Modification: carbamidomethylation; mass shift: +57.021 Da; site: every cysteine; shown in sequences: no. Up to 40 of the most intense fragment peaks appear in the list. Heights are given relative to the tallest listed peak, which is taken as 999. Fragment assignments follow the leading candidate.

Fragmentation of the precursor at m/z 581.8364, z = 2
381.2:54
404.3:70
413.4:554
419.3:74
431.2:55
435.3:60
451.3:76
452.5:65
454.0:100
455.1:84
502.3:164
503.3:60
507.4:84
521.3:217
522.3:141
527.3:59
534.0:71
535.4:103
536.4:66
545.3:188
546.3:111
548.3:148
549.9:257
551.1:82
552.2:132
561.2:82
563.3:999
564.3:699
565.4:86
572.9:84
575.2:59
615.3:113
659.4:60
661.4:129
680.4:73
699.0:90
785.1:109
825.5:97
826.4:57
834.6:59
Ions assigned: y3 +M[+15.9949]HK 431.2 | y4 +A 502.3 | y5 +L 615.3 | y7 +PL 825.5 | y7++ 413.4 | b4 435.3 | b5 +L 548.3 | b6 +L 661.4 | precursor-H2O++ 572.9 | y4 isotope 503.3 | y7 isotope 826.4
Possible peptides:
* [-17.0265]-QLLPLLAM[+15.9949]HK [99%]
Precursor error: +0.2 ppm
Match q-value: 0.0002
Residues the ladder does not order: Q1-L3, M8-K10

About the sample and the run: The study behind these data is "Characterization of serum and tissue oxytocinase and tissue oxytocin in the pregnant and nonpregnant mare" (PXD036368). Sample origin: Equus caballus. Enzyme used for proteolysis: trypsin. Instrument | Orbitrap Fusion. Fragments were measured at unit resolution, so match them within 0.5 m/z.